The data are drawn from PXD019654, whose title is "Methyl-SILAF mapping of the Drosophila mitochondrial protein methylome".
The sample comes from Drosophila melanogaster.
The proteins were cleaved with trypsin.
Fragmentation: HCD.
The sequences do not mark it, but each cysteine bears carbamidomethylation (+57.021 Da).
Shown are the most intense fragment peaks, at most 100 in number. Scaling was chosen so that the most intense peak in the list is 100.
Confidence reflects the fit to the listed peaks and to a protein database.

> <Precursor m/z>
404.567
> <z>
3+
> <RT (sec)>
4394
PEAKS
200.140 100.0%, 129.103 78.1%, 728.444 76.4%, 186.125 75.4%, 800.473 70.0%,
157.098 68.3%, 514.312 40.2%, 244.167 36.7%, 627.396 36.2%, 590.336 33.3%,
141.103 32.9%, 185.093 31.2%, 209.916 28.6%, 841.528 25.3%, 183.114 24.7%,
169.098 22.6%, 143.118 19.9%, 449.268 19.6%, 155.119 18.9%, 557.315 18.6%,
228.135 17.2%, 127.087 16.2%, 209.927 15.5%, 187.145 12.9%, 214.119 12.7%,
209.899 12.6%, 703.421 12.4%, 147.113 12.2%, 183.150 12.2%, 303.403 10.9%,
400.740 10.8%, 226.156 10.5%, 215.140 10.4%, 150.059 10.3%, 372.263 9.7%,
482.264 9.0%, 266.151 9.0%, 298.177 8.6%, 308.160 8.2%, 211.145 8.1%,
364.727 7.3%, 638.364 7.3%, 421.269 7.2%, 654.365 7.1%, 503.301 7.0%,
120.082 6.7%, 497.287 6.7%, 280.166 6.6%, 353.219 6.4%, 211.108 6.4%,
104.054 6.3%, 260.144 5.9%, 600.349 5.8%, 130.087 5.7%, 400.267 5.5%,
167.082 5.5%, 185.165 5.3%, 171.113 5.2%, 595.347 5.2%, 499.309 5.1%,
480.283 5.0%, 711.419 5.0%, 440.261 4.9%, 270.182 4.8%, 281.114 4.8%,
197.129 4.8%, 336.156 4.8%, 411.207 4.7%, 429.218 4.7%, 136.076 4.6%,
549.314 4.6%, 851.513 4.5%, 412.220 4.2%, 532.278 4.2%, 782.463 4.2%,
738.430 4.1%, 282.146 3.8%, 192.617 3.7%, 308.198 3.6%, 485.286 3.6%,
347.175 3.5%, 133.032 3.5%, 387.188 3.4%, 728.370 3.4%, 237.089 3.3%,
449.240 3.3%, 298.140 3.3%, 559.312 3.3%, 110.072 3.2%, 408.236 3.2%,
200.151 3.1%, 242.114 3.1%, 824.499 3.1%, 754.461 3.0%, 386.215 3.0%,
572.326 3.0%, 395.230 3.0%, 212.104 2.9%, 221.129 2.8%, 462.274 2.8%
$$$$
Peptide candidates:
1. NISPPLSMKPK [confident]
Mods: none | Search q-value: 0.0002 | Protein: Hydroxysteroid dehydrogenase-like protein 2 (Hsdl2, Q9VB10) | Location: 149-159 | Taxon: Drosophila melanogaster | Precursor neutral mass: 1210.679 Da
Peak annotations:
200.14: a_2
129.10: y_1-H2O
800.47: y_7
244.17: y_2
590.34: y_5
449.27: y_8^2
557.32: internal PLSMK
228.14: b_2
703.42: y_6
147.11: y_1
400.74: y_7^2
226.16: y_2-H2O
372.26: y_3
298.18: internal ISP
654.37: internal PPLSMK
503.30: y_4
280.17: internal ISP-H2O
211.11: b_2-NH3
104.05: imm. M
130.09: y_1-NH3
440.26: y_8-H2O^2
429.22: internal PLSM
412.22: b_4
782.46: y_7-H2O
282.15: internal SPP
308.20: internal PPL
347.18: internal SMK
298.14: b_3-NH3
572.33: y_5-H2O
395.23: internal ISPP